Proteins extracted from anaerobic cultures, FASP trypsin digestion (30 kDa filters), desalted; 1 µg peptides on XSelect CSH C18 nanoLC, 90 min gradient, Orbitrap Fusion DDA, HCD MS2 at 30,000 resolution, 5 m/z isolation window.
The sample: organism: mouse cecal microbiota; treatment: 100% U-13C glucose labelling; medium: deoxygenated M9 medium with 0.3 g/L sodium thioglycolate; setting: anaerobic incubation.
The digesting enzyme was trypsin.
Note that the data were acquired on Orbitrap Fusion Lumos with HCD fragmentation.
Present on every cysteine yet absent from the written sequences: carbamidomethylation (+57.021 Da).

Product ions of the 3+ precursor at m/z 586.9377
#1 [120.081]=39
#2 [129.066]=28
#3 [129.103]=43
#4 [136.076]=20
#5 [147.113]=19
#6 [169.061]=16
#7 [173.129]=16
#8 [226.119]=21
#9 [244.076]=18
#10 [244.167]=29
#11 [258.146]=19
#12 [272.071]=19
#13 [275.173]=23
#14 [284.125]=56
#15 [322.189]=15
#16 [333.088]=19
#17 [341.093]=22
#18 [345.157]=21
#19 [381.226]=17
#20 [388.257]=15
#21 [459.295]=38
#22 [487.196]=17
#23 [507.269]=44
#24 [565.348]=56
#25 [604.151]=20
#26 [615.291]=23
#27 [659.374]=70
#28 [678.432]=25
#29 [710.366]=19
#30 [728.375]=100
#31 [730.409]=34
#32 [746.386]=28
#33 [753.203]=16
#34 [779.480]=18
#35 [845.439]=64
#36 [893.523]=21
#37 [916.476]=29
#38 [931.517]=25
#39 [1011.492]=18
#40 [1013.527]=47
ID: ECCGDMLNTIAIHPK
Estimated confidence: almost certain, 99%
Molecular formula: C72H119N21O24S3; Theoretical neutral mass: 1757.7899 Da; Mass error: +0.8 ppm; Explained intensity: 27%; Precursor neutral mass: 1757.791 Da; Residues the ladder does not order: E1-M6, A11-I12
Peak identities:
* 129.103 = y1-H2O
* 147.113 = y1
* 244.167 = y2
* 272.071 = b2-H2O
* 322.189 = AIH internal
* 333.088 = CGD internal
* 381.226 = y3
* 565.348 = y5
* 604.151 = b5-H2O
* 678.432 = y6
* 753.203 = b6
* 779.480 = y7
* 893.523 = y8
Likely also present: EGGFNKLPADAAEAIQK (3+), giving y2 275.173, y3 388.257, y4 459.295, y6 659.374, y7 730.409, b7 746.386, y8 845.439, y9 916.476, y10 1013.527